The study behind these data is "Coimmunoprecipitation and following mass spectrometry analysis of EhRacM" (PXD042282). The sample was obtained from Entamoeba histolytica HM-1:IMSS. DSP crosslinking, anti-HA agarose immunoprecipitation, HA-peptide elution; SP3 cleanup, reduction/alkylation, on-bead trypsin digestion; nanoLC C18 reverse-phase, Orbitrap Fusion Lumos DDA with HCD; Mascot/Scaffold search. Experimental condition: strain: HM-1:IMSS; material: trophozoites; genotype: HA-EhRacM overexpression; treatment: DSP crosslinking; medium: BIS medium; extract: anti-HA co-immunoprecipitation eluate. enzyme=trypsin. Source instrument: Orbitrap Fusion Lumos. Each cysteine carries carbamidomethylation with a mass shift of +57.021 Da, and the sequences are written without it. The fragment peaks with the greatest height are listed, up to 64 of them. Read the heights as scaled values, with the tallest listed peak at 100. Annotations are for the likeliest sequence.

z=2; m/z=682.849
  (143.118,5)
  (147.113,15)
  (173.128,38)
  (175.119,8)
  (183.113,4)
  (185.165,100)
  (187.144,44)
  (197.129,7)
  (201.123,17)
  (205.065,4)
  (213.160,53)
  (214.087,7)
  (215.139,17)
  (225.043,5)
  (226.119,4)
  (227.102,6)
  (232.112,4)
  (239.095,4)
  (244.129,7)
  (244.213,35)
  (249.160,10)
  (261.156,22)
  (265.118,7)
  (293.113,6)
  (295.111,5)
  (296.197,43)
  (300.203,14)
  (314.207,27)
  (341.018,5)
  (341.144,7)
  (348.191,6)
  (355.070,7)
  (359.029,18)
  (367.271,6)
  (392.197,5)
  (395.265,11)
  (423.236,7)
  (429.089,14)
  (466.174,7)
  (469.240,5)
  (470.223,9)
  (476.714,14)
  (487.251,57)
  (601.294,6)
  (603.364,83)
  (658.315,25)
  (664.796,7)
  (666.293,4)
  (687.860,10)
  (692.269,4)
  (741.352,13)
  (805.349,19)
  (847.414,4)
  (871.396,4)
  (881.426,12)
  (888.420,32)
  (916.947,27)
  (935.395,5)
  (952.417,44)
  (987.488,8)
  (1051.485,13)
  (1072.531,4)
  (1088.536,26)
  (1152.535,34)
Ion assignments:
y1: 147.113
int(TV-CO): 173.128
int(TV-H2O): 183.113
a2: 185.165
int(IT-CO): 187.144
int(IT-H2O): 197.129
int(TV): 201.123
int(M(+15.99)G): 205.065
b2: 213.160
int(IT): 215.139
int(PE): 227.102
y2-NH3: 244.129
y2: 261.156
int(FM(+15.99)): 295.111
b3-H2O: 296.197
b3: 314.207
int(NPE): 341.144
int(TVF): 348.191
b4-H2O: 395.265
int(FM(+15.99)GN): 466.174
y4-H2O: 469.240
y4-NH3: 470.223
y8 2+: 476.714
y4: 487.251
y5: 601.294
y6: 658.315
y7-CH4SO: 741.352
y7: 805.349
y8-CH4SO: 888.420
y8-NH3: 935.395
y8: 952.417
y9-CH4SO: 987.488
y9: 1051.485
y10-CH4SO: 1088.536
y10: 1152.535
Possible sequences:
* VITVFM(+15.99)GNPENK (99%)
Formula: C60H97N15O19S
Calculated monoisotopic mass: 1363.6806 Da
Backbone bonds with an ion: 9 of 11
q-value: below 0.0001
Measured neutral mass: 1363.683 Da
Order taken from the database: V1-I2, P9-E10